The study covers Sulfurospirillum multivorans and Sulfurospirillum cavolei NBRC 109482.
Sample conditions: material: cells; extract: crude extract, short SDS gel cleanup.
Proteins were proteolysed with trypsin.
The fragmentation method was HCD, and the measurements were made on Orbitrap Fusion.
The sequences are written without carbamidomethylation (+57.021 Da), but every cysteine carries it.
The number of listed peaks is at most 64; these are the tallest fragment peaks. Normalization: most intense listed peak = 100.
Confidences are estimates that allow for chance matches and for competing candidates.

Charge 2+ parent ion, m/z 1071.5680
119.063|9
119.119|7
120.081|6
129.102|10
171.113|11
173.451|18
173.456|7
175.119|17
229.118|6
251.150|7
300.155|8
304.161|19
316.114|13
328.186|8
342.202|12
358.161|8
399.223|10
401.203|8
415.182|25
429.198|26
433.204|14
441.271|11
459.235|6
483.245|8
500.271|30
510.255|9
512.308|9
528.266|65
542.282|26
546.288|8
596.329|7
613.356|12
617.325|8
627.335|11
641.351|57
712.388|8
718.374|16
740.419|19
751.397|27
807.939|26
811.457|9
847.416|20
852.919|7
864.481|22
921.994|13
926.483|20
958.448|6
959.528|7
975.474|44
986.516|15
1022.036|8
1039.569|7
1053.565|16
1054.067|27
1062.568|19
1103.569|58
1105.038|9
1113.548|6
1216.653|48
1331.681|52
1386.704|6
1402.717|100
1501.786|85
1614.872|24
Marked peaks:
y1	175.119
y2	304.161
y3	433.204
y4	546.288
y5	617.325
y6	718.374
y7	847.416
y8	975.474
y9	1103.569
y10	1216.653
y11	1331.681
y12	1402.717
y13	1501.786
y13^2+	751.397
y14	1614.872
y14^2+	807.939
y15^2+	864.481
y16^2+	921.994
y17^2+	986.516
y18^2+	1022.036
b2	171.113
b3	300.155
b4	415.182
b5	528.266
b6	641.351
b7	740.419
b8	811.457
b9	926.483
b10	1039.569
y8-17	958.448
b5-18	510.255
a5	500.271
a6	613.356
parent-18^2+	1062.568
DL internal	229.118
AED internal	316.114
DLI internal	342.202
EDL internal	358.161
IVAD internal	399.223
AEDL internal	429.198
DLIV internal	441.271
Peptide candidates: {"VAEDLIVADIKQETALEER": 0.99}
Monoisotopic mass: 2141.1216 Da; Mass error: -0.1 ppm; Explained intensity: 81%; Bond coverage: 18 of 18; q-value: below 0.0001; From protein: DUF507 domain-containing protein (SMUL_2660, A0AA86AQK5); Position in protein: 37-55; Order not shown by the fragments: none